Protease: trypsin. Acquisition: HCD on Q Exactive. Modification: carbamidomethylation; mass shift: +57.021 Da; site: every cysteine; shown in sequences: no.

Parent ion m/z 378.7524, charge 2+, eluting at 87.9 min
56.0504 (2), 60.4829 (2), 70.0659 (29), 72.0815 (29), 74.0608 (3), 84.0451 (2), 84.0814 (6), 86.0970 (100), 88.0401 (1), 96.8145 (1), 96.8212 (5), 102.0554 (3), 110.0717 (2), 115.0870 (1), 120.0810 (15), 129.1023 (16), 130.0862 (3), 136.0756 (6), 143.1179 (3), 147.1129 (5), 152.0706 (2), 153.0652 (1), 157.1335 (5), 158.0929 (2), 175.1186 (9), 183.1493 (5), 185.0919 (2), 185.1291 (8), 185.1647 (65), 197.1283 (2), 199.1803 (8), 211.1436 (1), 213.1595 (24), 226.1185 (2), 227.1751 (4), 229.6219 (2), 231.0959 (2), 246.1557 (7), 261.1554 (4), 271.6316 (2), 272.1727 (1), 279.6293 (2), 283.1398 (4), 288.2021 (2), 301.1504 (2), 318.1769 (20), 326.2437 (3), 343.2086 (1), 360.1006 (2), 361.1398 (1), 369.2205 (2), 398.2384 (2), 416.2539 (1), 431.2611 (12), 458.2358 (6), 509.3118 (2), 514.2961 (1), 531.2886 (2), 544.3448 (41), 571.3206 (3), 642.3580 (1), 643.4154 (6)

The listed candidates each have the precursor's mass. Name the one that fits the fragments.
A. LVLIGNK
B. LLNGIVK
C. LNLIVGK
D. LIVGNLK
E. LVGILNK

A

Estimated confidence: 0.99
What each peak is:
ion	m/z
Imm-V	72.0815
Imm-K-NH3	84.0814
Imm-L/I	86.0970
y1-H2O	129.1023
y1-NH3	130.0862
y1	147.1129
a2	185.1647
int(LI-CO)	199.1803
b2	213.1595
int(LI)	227.1751
y2	261.1554
y3-NH3	301.1504
y3	318.1769
b3	326.2437
int(LIGN)	398.2384
y4	431.2611
y5	544.3448
y6	643.4154